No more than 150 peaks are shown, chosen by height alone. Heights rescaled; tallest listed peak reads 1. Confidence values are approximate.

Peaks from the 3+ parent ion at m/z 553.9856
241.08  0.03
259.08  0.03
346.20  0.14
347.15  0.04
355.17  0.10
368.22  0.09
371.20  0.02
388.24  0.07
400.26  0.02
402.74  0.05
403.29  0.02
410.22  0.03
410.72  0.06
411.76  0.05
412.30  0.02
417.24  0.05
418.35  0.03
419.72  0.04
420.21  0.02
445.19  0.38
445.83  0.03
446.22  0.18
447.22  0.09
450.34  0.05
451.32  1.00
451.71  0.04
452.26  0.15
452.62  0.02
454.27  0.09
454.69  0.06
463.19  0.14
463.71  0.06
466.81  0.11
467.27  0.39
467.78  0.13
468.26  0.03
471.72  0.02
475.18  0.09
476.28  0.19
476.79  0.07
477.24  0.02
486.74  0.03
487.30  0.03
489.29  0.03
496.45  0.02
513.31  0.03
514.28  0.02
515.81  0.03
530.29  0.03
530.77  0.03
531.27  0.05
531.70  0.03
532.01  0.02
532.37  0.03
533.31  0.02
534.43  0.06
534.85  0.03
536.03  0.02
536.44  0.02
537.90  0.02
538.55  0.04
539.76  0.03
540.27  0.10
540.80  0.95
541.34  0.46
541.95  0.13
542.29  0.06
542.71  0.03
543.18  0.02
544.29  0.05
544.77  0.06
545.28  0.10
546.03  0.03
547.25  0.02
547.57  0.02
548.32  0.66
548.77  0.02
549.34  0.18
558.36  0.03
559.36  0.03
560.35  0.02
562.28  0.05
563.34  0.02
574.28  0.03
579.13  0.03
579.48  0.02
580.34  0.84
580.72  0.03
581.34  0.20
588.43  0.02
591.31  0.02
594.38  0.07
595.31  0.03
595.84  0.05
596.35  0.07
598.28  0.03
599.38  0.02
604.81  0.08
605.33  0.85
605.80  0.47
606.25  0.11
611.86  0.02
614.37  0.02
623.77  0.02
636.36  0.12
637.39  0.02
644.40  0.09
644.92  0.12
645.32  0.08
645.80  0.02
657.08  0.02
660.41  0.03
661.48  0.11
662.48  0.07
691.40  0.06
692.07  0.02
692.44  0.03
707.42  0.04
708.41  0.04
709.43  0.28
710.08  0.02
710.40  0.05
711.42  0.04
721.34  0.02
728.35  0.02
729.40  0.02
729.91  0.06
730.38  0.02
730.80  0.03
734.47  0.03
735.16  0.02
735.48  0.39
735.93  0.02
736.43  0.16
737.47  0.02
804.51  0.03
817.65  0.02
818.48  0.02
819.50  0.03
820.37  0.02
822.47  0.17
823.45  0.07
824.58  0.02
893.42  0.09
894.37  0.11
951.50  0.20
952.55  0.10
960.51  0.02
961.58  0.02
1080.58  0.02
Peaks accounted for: 355.17: y3²⁺, 368.22: b4²⁺, 451.32: y1, 454.27: y5-H2O²⁺, 463.19: y5²⁺, 467.27: b6-H2O²⁺, 476.28: b6²⁺, 489.29: b2, 540.80: b7²⁺, 548.32: p-H2O³⁺, 580.34: y2, 605.33: b8²⁺, 636.36: b3, 637.39: b3 isotope, 691.40: y3-H2O, 709.43: y3, 735.48: b4, 822.47: b5, 823.45: b5 isotope, 951.50: b6, 952.55: b6 isotope, 1080.58: b7
Assignment: [TMTpro]-ALFVSEEEK[TMTpro] (0.99)
Mods: a TMTpro tag on the N-terminus and a TMTpro tag on K9
Precursor error: -1.6 ppm
Bonds covered: 7 of 8
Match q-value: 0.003
Order not fixed by the main ion series: A1-L2

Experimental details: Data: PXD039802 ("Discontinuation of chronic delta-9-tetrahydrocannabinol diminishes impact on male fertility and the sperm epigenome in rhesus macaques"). Species of origin: Macaca mulatta. Seminal fluid proteins digested on S-Trap micro with trypsin, labelled with TMTpro 18-plex in two plexes with pooled references; 2D reversed-phase fractionation (20 fractions), 140-min LC, Orbitrap Fusion SPS-MS3. Sample details: run type: fraction series; material: seminal fluid; mixed conditions: pre-THC, moderate THC, heavy THC and post-discontinuation samples plus pooled reference. Proteins were proteolysed with trypsin. Instrument used: Orbitrap Fusion. Fragment tolerance: 0.5 m/z.